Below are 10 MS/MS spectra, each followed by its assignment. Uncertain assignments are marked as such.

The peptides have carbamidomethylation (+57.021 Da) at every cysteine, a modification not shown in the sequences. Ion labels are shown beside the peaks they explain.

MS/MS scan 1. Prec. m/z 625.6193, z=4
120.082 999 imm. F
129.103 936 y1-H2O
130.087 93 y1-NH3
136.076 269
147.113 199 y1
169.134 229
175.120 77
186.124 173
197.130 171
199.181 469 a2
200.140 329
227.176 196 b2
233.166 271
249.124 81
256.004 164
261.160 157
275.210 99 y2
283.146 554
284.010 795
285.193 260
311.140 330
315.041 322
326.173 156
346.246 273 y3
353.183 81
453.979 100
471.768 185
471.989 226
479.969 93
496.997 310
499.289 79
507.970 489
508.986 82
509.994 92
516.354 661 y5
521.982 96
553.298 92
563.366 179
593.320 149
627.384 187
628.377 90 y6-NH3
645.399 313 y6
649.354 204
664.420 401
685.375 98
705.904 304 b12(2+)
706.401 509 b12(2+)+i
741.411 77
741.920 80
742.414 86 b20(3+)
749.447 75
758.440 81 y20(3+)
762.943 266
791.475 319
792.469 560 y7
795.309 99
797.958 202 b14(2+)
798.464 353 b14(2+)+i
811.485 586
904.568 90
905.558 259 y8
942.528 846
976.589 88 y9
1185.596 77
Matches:
  ILGKQENIRVMQLALFQ(deam)GIAKK | 90%

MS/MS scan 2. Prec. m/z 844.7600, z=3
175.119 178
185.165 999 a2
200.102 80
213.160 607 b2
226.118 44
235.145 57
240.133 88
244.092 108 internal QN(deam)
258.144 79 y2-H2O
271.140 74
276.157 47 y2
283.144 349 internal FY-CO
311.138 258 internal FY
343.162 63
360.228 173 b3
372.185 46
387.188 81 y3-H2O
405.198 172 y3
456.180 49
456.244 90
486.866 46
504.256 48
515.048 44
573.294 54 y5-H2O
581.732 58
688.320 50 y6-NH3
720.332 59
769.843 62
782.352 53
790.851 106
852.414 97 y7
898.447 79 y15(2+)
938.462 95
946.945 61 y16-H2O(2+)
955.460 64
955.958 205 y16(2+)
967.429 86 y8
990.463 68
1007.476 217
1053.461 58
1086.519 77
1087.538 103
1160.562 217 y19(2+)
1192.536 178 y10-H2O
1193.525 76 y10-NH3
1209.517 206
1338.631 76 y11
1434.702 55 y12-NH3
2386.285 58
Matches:
  VLFYVDSEKLKQN(deam)DFNSVEEK | 60%
  VLFYVDSEKLKQ(deam)NDFNSVEEK | 30%

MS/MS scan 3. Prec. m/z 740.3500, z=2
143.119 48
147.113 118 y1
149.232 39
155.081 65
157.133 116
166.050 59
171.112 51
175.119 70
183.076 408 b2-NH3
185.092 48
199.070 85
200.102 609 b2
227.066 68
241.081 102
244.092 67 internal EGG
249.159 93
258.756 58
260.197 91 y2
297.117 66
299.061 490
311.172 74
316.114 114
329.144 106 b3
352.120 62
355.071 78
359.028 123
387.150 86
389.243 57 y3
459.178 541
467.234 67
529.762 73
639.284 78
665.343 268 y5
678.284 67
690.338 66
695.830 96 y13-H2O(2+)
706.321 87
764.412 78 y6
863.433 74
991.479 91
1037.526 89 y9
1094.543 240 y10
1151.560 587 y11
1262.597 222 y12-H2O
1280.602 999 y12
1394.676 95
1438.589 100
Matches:
  AQEGGGSEVFQ(deam)ELK | 99%

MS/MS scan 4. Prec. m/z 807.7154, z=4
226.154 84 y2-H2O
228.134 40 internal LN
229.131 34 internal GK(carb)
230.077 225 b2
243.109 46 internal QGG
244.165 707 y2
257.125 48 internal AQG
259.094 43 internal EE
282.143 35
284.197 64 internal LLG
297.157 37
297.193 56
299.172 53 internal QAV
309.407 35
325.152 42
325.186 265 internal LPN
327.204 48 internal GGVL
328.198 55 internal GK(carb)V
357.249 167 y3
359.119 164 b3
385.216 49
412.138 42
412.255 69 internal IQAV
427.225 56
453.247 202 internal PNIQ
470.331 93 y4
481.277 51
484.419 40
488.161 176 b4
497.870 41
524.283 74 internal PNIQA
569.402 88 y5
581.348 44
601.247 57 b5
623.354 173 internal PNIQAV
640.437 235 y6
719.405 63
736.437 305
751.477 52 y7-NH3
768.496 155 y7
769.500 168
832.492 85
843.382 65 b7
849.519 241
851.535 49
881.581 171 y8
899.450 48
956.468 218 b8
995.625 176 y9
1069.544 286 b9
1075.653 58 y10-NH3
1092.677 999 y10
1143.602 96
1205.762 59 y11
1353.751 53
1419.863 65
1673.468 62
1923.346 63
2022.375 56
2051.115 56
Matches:
  NDEELNKLLGK(carb)VTIAQGGVLPNIQAVLLPK | 99%

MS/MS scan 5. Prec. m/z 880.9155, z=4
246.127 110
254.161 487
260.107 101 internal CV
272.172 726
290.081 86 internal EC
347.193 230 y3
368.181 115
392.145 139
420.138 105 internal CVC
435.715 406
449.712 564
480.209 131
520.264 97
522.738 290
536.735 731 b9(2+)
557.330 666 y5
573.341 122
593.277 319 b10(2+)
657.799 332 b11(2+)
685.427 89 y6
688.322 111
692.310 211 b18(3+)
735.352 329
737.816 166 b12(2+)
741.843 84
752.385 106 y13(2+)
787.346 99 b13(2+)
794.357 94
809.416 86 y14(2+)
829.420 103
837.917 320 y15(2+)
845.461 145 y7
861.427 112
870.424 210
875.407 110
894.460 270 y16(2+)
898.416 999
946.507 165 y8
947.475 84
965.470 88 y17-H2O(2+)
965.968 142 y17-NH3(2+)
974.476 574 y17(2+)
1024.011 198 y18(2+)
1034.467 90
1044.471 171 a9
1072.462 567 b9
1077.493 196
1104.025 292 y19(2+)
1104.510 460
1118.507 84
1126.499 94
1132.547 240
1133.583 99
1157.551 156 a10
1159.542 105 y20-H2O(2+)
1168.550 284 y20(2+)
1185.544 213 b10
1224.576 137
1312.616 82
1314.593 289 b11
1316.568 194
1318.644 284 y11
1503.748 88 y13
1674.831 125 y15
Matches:
  (carb)-RPHETGGYMLECVCLGNGKGEWTCKPIAEK | 90%

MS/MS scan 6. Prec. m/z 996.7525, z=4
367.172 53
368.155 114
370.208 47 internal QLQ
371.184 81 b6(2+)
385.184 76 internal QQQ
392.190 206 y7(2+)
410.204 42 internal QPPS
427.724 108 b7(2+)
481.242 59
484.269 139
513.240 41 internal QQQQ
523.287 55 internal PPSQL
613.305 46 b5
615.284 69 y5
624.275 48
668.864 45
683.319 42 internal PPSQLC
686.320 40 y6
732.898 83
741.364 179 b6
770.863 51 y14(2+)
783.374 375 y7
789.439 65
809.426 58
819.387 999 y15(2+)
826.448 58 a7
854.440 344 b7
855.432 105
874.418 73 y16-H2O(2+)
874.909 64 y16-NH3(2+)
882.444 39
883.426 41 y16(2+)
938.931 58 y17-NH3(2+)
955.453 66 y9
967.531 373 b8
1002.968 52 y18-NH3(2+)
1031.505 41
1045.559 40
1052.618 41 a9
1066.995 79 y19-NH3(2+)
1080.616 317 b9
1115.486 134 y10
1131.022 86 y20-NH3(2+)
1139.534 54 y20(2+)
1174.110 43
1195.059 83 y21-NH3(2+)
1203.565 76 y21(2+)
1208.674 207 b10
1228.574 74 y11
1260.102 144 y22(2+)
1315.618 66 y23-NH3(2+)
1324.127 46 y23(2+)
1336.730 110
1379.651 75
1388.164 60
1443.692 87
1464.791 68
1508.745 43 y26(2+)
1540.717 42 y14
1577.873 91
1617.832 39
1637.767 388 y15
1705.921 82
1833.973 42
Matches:
  RAQQEQLLLQKQLQQQQQQPPSQLCTAPASSHER via the M+1 peak | 80%
  RAQQEQLLLQKQ(deam)LQQQQQQPPSQLCTAPASSHER | 5%

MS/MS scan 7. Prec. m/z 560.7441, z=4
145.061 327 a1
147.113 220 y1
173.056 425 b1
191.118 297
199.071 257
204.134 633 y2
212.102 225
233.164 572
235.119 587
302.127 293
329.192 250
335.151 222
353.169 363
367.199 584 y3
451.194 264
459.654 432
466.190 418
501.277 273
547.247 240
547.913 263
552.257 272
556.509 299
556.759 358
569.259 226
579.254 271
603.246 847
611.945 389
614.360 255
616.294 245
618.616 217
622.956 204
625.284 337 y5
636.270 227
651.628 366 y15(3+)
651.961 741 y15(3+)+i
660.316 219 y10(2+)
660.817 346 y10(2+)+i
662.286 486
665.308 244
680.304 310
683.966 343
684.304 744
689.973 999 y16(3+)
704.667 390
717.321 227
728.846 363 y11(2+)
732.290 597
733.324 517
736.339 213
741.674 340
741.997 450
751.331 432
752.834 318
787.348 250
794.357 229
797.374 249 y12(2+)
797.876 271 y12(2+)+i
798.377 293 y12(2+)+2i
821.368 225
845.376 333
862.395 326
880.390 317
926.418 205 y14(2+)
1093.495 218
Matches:
  (carb)-EDTEEHHLRDYFEEYGK | 99%

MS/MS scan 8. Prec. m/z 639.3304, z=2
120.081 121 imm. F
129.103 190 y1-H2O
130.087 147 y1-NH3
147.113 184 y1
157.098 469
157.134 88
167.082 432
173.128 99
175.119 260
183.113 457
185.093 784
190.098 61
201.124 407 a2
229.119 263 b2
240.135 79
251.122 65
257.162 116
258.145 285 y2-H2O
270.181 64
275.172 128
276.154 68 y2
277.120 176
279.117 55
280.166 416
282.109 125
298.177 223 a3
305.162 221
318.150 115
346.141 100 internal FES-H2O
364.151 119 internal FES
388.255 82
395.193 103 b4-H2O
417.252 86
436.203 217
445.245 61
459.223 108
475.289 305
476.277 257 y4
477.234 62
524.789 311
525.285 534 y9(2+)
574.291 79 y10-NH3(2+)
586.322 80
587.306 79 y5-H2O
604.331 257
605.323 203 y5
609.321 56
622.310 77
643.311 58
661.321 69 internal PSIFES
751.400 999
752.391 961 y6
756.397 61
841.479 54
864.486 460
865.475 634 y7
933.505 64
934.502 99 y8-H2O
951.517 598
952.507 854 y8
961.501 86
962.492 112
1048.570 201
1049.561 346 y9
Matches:
  LDPSIFESLQ(deam)K | 85%
  LDPSIFESLQK via the M+1 peak | 5%

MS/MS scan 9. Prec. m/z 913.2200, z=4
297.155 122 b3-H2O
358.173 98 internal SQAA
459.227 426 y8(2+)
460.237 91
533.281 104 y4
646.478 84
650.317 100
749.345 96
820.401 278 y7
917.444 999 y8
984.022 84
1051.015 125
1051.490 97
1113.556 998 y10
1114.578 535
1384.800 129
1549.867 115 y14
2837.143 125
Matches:
  VSQAAADLLAYCEAHVREDPLIIPVPASENPFR via the M+1 peak | 60%

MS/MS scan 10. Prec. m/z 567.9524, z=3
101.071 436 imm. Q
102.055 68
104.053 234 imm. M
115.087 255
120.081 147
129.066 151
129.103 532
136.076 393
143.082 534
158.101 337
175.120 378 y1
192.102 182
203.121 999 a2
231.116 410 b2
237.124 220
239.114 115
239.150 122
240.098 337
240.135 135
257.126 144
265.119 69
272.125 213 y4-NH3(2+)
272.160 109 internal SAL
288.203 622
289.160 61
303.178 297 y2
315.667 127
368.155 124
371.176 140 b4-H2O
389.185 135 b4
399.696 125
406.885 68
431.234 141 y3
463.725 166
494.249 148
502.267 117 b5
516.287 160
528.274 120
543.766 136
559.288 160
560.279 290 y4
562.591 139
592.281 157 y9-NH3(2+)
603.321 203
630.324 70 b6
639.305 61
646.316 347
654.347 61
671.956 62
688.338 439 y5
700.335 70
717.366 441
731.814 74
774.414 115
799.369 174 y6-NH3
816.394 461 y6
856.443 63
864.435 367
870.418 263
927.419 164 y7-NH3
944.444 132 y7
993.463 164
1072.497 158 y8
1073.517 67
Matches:
  MVSALQQQQQQ(deam)QQR | 65%
  MVSALQQQQQ(deam)QQQR | 35%

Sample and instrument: The biological source of the sample is Homo sapiens. Proteolysis: trypsin. Ion dissociation was performed by HCD.